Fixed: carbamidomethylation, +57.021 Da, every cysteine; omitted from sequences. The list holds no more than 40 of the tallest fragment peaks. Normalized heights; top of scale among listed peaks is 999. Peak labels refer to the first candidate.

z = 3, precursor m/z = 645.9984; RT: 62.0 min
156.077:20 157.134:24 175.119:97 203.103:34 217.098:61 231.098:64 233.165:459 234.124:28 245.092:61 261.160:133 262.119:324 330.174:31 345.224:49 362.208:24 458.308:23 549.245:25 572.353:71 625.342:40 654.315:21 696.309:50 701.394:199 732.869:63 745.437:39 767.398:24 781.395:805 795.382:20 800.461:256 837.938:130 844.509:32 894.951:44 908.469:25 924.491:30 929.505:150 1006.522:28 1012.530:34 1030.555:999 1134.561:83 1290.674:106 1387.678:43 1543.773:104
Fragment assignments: 175.119 is y1 +R | 549.245 is y4 +VCD | 696.309 is y5 +F | 795.382 is y6 +V | 908.469 is y7 +I | 1134.561 is y9 +PE | 1290.674 is y10 +R | 732.869 is y12^2 +SS | 781.395 is y13^2 +P | 837.938 is y14^2 +L | 894.951 is y15^2 +N | 262.119 is b2 +FN | 1543.773 is y13-H2O | 245.092 is b2-NH3 | 234.124 is a2
Candidates, best first:
* FNLPSSRPEIVFVCDR, probability 0.99
Monoisotopic mass: 1934.9673 Da; Error: +3.1 ppm; Share of listed intensity explained: 41%; Backbone bonds with an ion: 11 of 15; Source protein: Uncharacterized protein (SMACR_00261, A0A8S9A432); Protein's organism: Sordaria macrospora
Probably co-isolated: FITEVENLGLR, 2+, precursor 645.86. Ions: 261.160 is b2 | 345.224 is y3 | 362.208 is b3 | 458.308 is y4 | 572.353 is y5 | 701.394 is y6 | 800.461 is y7 | 929.505 is y8 | 1030.555 is y9

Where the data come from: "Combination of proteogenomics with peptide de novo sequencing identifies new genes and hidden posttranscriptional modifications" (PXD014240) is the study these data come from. The sample originates from Sordaria macrospora. Conditions of this sample: strain: R19027 (wild type); genotype: wild type; genome: PRJNA391581; material: mycelium; time: 7 days; medium: BMM liquid medium; method: trypsin digestion, pH 8. Digestion was done with trypsin.